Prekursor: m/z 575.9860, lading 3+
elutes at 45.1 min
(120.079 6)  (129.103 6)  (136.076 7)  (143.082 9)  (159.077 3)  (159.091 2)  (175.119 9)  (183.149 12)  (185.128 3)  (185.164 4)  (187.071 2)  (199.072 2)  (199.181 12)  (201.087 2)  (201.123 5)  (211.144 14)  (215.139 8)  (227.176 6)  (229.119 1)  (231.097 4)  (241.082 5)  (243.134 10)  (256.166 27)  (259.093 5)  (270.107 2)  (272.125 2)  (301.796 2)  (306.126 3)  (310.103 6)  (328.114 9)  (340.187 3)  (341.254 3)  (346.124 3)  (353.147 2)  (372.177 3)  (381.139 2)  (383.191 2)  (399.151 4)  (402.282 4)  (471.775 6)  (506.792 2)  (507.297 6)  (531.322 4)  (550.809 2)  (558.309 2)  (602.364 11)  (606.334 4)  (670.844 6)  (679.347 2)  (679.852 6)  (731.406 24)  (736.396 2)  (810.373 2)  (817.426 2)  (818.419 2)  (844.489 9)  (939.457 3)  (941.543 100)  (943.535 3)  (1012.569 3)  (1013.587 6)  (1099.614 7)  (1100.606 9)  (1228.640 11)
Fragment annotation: 175.119 -> y1; 402.282 -> y3; 531.322 -> y4; 602.364 -> y5; 731.406 -> y6; 844.489 -> y7; 941.543 -> y8; 1012.569 -> y9; 506.792 -> y9^2; 1099.614 -> y10; 1228.640 -> y11; 679.347 -> y12^2; 143.082 -> b2; 256.166 -> b3; 670.844 -> y12-17^2; 159.077 -> internal SA; 183.149 -> internal PI-28; 185.128 -> internal AL; 199.181 -> internal LL-28; 201.087 -> internal EA; 201.123 -> internal EV-28; 211.144 -> internal PI; 215.139 -> internal LE-28; 227.176 -> internal LL; 229.119 -> internal EV; 231.097 -> internal EE-28; 241.082 -> internal EE-18; 243.134 -> internal LE; 259.093 -> internal EE; 328.114 -> internal EES-18; 340.187 -> internal PIE; 346.124 -> internal EES; 372.177 -> internal LEE
Rank 1: AALLEESAPIEAEVKR
Estimated confidence: 99%
PTMs: none
Chemical formula: C75H128N20O26
Calculated mass: 1724.9309 Da
Precursor error: +3.1 ppm
Bonds covered: 13 of 15
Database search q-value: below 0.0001
Protein's organism: Sordaria macrospora
Precursor neutral mass: 1724.936 Da
Order not shown by the fragments: V14-K15

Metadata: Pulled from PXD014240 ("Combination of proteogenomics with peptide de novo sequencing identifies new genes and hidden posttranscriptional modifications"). The sample is from Sordaria macrospora. The sample: strain: R19027 (wild type); genotype: wild type; genome: PRJNA391581; material: mycelium; time: 7 days; medium: BMM liquid medium; method: trypsin digestion, pH 8. Proteins were subjected to digestion with trypsin.